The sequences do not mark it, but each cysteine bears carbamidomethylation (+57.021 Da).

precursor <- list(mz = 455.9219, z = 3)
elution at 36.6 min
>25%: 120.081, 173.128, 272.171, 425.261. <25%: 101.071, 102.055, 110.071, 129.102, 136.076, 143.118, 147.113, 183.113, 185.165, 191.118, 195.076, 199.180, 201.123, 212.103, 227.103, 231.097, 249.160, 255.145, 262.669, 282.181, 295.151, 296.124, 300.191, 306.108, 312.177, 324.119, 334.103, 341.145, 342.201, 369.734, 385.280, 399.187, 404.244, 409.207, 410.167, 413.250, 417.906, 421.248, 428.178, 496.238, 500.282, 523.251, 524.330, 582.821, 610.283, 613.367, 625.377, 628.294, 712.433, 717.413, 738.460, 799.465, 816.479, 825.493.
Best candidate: NPESISLTVLHR
Chance of being right: 0.99
Modifications: none
Molecular formula: C59H100N18O19
Theoretical neutral mass: 1364.7412 Da
Mass error: +1.9 ppm
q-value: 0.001
Measured neutral mass: 1364.744 Da
Termini: one end was not made by the enzyme
Order not fixed by the main ion series: H11-R12
Peaks accounted for: y2 at 312.177, y3 at 425.261, y4 at 524.330, y4^2 at 262.669, y5 at 625.377, y6 at 738.460, y6^2 at 369.734, y7 at 825.493, y7^2 at 413.250, y11^3 at 417.906, b2 at 212.103, b3 at 341.145, b4 at 428.178, b6 at 628.294, y2-NH3 at 295.151, y7-H2O^2 at 404.244, b2-NH3 at 195.076, b3-NH3 at 324.119, b4-H2O at 410.167, b5-H2O at 523.251, b6-H2O at 610.283, imm(E) at 102.055, imm(H) at 110.071

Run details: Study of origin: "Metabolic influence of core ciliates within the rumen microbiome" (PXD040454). The specimen is from Capra hircus. Sample details: material: rumen fluid. Proteolysis was carried out with trypsin. Spectrometer: Q Exactive HF.